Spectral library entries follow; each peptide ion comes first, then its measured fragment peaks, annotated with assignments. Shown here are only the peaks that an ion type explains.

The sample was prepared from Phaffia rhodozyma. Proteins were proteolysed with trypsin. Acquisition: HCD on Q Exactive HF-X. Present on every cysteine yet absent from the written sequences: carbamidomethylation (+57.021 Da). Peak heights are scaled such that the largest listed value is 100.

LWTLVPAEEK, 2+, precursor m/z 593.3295
129.102	8	y1-H2O+
147.113	5	y1+
159.092	14	immonium W
258.145	6	y2-H2O+
272.175	31	a2+
276.155	7	y2+
298.140	17	int PAE
300.171	28	b2+
383.208	9	b3-H2O+
387.188	4	y3-H2O+
401.218	8	b3+
405.196	4	y3+
427.182	11	int PAEE
555.276	5	y5-H2O+
573.288	100	y5+
672.356	22	y6+
785.440	11	y7+
886.488	42	y8+
Probability correct: 0.99

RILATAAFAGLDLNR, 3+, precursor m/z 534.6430
120.081	100	immonium F
143.118	7	int GL-CO
171.113	5	int GL
175.119	20	y1+
191.118	15	int AF-CO
199.181	9	int IL-CO
219.113	11	int AF
227.175	4	int IL
269.179	4	b5-H2O++
272.135	4	y2-NH3+
304.697	11	b6-H2O++
313.702	7	b6++
349.221	8	b7++
402.245	25	y3+
422.756	4	b8++
517.273	28	y4+
537.352	7	b5-H2O+
555.362	5	b5+
598.404	4	a6+
626.398	34	b6+
630.356	15	y5+
669.441	15	a7+
687.378	76	y6+
697.435	79	b7+
740.407	12	y7-H2O+
758.415	40	y7+
816.511	10	a8+
844.503	20	b8+
905.482	11	y8+
972.561	10	b10+
Probability correct: 0.99

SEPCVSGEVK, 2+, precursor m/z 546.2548
129.102	94	y1-H2O+
130.086	13	y1-NH3+
147.113	35	y1+
189.087	37	a2+
217.082	23	b2+
246.181	19	y2+
438.218	100	y8++
519.277	15	y5+
618.347	21	y6+
630.251	12	int PCVSGE
778.377	23	y7+
875.429	39	y8+
Probability correct: 0.99